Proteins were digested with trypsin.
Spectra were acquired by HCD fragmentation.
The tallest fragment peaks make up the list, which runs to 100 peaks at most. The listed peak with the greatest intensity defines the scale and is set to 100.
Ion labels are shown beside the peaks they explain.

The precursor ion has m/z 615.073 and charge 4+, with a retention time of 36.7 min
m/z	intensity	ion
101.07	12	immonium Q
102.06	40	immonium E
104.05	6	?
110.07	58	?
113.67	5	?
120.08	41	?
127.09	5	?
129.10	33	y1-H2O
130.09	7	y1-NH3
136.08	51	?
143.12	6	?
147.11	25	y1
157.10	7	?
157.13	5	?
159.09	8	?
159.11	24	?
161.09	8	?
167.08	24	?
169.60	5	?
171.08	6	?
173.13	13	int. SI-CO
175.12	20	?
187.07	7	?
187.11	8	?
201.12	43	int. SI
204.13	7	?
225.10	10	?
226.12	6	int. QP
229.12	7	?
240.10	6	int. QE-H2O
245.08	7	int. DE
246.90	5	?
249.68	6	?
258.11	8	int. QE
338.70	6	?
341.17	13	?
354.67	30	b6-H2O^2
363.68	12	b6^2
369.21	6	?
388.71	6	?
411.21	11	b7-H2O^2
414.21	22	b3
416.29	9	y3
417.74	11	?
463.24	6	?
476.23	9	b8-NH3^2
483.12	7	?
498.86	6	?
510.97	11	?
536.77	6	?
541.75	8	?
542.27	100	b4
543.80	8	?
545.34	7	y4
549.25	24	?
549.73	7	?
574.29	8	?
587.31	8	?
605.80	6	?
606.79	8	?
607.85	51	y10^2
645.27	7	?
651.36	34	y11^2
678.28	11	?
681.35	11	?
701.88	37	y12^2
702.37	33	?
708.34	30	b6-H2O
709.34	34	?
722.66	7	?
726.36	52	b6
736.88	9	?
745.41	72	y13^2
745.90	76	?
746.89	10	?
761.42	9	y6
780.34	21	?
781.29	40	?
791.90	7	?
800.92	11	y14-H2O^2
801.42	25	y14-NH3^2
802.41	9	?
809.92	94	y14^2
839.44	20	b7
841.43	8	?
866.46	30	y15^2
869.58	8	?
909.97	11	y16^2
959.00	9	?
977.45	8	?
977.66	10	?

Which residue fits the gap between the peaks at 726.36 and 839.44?
Delta = 113.08; match: leucine or isoleucine (L/I) (residue mass 113.08).

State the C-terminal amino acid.
Lysine (K).

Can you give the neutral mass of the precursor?
The m/z less the proton mass (1.00728), all multiplied by 4, is 2456.263 Da.

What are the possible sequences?
RQEQPSIESTSPISRTDEIRK - confident

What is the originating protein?
Sickle tail protein homolog (KIAA1217, Q5T5P2), residues 1640 to 1660.

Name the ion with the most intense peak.
m/z 542.27 represents b4, namely the first 4 residues (RQEQ), charge 1+.